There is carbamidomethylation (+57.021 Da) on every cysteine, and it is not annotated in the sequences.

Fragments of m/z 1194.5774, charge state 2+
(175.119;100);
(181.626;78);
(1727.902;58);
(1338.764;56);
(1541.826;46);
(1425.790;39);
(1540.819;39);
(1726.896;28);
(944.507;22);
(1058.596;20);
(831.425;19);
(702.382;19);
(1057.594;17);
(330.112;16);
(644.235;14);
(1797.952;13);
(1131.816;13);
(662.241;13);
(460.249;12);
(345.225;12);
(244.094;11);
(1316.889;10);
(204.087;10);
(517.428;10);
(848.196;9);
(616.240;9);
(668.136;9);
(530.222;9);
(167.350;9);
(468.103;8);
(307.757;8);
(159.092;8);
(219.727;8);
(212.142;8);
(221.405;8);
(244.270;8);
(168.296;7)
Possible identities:
1. DTMADGAWDSPALLLELEDAVR (99%)
Modified residues: none | Molecular formula: C103H162N26O37S | Calculated monoisotopic mass: 2387.1315 Da | Mass error: +3.7 ppm | Backbone bonds with an ion: 12 of 21 | Protein: Neuronal pentraxin receptor isoform X2 (Nptxr, A0A9J7FHX9) | Observed mass: 2387.140 Da | Order taken from the database: D1-G6, P11-L13, L17-E18, A20-V21
Assignments: immonium W at 159.092 | y1 at 175.119 | ADG internal at 244.094 | b3-H2O at 330.112 | y3 at 345.225 | y4 at 460.249 | b7-H2O at 644.235 | b7 at 662.241 | y6 at 702.382 | y7 at 831.425 | y8 at 944.507 | y9 at 1057.594 | y9 13C at 1058.596 | y12 at 1338.764 | y13 at 1425.790 | y14 at 1540.819 | y14 13C at 1541.826 | y15 at 1726.896 | y16 at 1797.952

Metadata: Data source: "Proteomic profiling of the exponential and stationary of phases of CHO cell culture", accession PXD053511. Sample species: Cricetulus griseus. A non-antibody-producing CHO-K1GS cell line was grown in shake flasks to compare the proteome of exponential and stationary growth phases. Cells were harvested at 96 h (exponential, n = 4 flasks) and at 168 h (stationary, n = 4 flasks) after seeding. Sample conditions: strain: CHO-K1GS (non-antibody producing); material: cell pellet; medium: CD FortiCHO with 4 mM L-glutamine; treatment: cycloheximide before harvest; dose: 100 µg/ml for 5 min; time: 96 h (exponential phase). Proteins were subjected to digestion with trypsin. Setup: Orbitrap Eclipse, HCD.